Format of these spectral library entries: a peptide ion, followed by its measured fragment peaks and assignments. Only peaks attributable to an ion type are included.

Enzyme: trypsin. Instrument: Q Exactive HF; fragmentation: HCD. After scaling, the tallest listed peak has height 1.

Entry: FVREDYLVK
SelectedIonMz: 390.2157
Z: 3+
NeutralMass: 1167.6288
mz_array: [923.466, 895.464, 810.377, 647.313, 564.239, 522.328, 511.286, 500.244, 461.752, 401.177, 359.264, 324.159, 247.144, 246.180, 228.170, 219.149, 147.112, 136.075, 130.086, 129.102, 120.081]
intensity_array: [0.01, 0.01, 0.06, 0.10, 0.03, 0.02, 0.12, 0.06, 0.05, 0.04, 0.03, 0.01, 0.01, 0.10, 0.02, 0.07, 0.22, 0.14, 0.19, 0.18, 1.00]
annotation: ["b7+", "a7+", "b6+", "b5+", "internal REDY", "y4+", "y8++", "internal VRED", "y7++", "internal RED", "y3+", "b5++", "b2+", "y2+", "y2-H2O+", "a2+", "y1+", "Imm-Y", "y1-NH3+", "y1-H2O+", "Imm-F"]
Probability correct: 99%

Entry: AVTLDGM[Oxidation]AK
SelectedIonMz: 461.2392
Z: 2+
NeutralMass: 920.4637
mz_array: [751.367, 687.369, 650.318, 586.321, 537.234, 473.236, 422.206, 358.209, 272.160, 254.150, 229.119, 218.151, 215.140, 201.124, 197.129, 187.144, 171.113, 147.113, 143.118, 130.087, 129.103]
intensity_array: [0.44, 0.38, 0.16, 0.10, 0.44, 0.12, 0.18, 0.09, 0.08, 0.08, 0.13, 0.11, 0.06, 0.56, 0.05, 0.33, 0.23, 0.22, 1.00, 0.17, 0.28]
annotation: ["y7+", "y7-CH4SO+", "y6+", "y6-CH4SO+", "y5+", "y5-CH4SO+", "y4+", "y4-CH4SO+", "b3+", "b3-H2O+", "internal LD", "y2+", "internal TL", "y2-NH3+", "internal TL-H2O", "internal TL-CO", "b2+", "y1+", "a2+", "y1-NH3+", "y1-H2O+"]
Probability correct: 99%

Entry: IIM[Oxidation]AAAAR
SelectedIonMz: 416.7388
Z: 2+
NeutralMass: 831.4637
mz_array: [719.392, 655.388, 606.302, 542.304, 459.266, 388.229, 384.739, 374.210, 360.197, 328.197, 317.192, 303.655, 300.166, 285.155, 271.655, 246.155, 229.129, 227.175, 199.180, 175.119, 158.092]
intensity_array: [0.08, 0.13, 0.65, 1.00, 0.71, 0.21, 0.04, 0.06, 0.09, 0.11, 0.08, 0.05, 0.04, 0.11, 0.15, 0.04, 0.05, 0.19, 0.81, 0.51, 0.09]
annotation: ["y7+", "y7-CH4SO+", "y6+", "y6-CH4SO+", "y5+", "y4+", "parent-CH4SO++", "b3+", "y7++", "y7-CH4SO++", "y3+", "y6++", "y3-NH3+", "internal AAAA", "y6-CH4SO++", "y2+", "y2-NH3+", "b2+", "a2+", "y1+", "y1-NH3+"]
Probability correct: 99%

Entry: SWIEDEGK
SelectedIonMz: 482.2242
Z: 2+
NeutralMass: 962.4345
mz_array: [876.415, 690.332, 577.248, 448.204, 358.161, 333.178, 315.166, 274.119, 246.124, 204.135, 187.108, 159.092, 147.113, 130.086, 129.103, 102.056]
intensity_array: [0.07, 0.81, 0.29, 0.20, 0.10, 0.19, 0.19, 0.56, 1.00, 0.46, 0.14, 0.07, 0.37, 0.24, 0.69, 0.07]
annotation: ["y7+", "y6+", "y5+", "y4+", "internal IED", "y3+", "y3-H2O+", "b2+", "a2+", "y2+", "y2-NH3+", "Imm-W", "y1+", "y1-NH3+", "y1-H2O+", "Imm-E"]
Probability correct: 99%

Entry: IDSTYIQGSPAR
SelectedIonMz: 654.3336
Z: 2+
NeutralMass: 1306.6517
mz_array: [1194.571, 1079.547, 992.509, 891.469, 728.404, 615.320, 598.293, 597.312, 580.260, 562.247, 487.261, 467.177, 430.240, 417.198, 399.187, 343.207, 326.182, 316.149, 298.138, 277.154, 249.159, 242.150, 229.118, 201.124, 175.119, 136.076]
intensity_array: [0.32, 0.40, 0.18, 0.44, 0.74, 1.00, 0.21, 0.06, 0.07, 0.06, 0.70, 0.09, 0.12, 0.05, 0.14, 0.19, 0.13, 0.06, 0.07, 0.06, 0.11, 0.06, 0.33, 0.22, 0.17, 0.26]
annotation: ["y11+", "y10+", "y9+", "y8+", "y7+", "y6+", "y6-NH3+", "y6-H2O+", "b5+", "b5-H2O+", "y5+", "internal DSTY", "y4+", "b4+", "b4-H2O+", "y3+", "y3-NH3+", "b3+", "b3-H2O+", "internal YI", "internal YI-CO", "internal IQ", "b2+", "a2+", "y1+", "Imm-Y"]
Probability correct: 99%